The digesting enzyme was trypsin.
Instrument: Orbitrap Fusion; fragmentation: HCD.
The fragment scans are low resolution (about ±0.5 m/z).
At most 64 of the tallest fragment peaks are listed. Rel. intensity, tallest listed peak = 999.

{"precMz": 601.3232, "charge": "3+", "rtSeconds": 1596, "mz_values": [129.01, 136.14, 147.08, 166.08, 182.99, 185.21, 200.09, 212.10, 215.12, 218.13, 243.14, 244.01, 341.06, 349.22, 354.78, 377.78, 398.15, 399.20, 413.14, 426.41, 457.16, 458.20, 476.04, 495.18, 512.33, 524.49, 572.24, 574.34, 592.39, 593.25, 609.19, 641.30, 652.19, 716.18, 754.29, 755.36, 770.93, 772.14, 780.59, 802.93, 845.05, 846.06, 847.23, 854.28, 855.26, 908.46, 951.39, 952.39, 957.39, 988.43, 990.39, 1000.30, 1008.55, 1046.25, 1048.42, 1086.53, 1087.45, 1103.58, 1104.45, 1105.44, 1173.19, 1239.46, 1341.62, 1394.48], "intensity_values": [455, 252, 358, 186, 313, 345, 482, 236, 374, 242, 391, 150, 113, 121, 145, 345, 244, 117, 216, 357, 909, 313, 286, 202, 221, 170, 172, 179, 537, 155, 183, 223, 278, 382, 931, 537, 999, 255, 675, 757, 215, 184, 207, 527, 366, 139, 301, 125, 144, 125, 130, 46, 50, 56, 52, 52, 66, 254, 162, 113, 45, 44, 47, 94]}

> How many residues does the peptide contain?
Residues: 16.

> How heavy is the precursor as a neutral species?
Taking the proton mass 1.00728 off the m/z and then multiplying by 3 gives 1800.948 Da.

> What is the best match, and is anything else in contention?
IELQRNPPPNADPNVK
Assignment confidence: near certain

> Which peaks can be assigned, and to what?
129.01 = y1-H2O, 147.08 = y1, 215.12 = a2, 243.14 = b2, 377.78 = b6 2+, 426.41 = b7 2+, 457.16 = y4, 458.20 = y4 13C, 476.04 = y9 2+, 524.49 = y10 2+, 572.24 = y5, 754.29 = b6, 755.36 = b6 13C, 780.59 = y14 2+, 845.05 = y15 2+, 854.28 = y8, 855.26 = y8 13C, 951.39 = y9, 952.39 = y9 13C, 1048.42 = y10

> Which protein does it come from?
Far upstream element-binding protein 1 (fubp1.S, A0A8J0V8K7), residues 398 to 413; the same sequence is also encoded elsewhere (other genes: 2).